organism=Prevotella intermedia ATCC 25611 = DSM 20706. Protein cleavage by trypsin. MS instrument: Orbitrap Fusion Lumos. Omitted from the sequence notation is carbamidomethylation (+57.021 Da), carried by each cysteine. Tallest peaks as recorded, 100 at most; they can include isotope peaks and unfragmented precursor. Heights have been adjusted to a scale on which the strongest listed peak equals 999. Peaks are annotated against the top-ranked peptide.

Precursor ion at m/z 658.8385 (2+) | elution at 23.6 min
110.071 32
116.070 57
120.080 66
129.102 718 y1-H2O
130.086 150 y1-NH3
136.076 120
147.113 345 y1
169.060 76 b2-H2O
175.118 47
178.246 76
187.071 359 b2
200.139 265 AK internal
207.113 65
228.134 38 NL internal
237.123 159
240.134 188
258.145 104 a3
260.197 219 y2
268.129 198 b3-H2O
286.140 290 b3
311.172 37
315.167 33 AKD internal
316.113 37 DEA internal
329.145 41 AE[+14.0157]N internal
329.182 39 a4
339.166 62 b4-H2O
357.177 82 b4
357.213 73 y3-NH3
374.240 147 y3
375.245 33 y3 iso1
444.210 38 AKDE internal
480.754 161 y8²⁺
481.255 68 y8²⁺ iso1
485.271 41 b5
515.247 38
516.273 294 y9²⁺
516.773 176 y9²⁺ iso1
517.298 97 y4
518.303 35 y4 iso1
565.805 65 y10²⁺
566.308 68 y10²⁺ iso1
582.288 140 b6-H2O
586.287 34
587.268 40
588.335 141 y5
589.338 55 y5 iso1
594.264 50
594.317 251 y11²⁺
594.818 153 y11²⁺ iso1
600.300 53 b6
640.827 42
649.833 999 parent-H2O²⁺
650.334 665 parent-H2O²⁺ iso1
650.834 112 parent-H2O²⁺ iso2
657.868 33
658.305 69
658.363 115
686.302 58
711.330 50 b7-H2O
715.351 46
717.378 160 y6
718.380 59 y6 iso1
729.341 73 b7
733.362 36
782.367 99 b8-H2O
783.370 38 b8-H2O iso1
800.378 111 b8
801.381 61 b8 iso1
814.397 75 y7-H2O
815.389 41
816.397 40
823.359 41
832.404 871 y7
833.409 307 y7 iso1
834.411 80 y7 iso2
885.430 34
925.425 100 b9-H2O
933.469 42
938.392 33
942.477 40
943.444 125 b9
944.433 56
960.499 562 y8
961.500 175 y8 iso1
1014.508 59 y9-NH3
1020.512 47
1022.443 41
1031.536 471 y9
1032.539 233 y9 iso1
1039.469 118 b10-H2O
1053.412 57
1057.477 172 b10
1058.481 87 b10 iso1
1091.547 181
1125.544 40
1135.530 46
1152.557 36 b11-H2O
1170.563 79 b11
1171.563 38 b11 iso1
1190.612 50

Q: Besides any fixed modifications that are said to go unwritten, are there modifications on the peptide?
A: Yes: methylation on E9.

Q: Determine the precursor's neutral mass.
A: The m/z less the proton mass (1.00728), all multiplied by 2, is 1315.662 Da.

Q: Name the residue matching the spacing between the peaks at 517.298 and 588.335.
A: Between the peaks lies a gap of 71.037, matching alanine (A), for which the residue mass is 71.037.

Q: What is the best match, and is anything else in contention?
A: {"EGVAKDEAE[+14.0157]NLK": 0.90}

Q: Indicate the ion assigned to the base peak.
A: The peak at m/z 649.833 comes from parent-H2O²⁺, that is, the whole peptide after loss of water.

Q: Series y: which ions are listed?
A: y1, y2, y3, y4, y5, y6, y7, y8, y9, y10 and y11.

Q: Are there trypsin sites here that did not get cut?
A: Yes; the enzyme missed 1, after K5.

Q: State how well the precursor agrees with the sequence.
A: Error +0.4 ppm vs. calculated m/z 658.8383.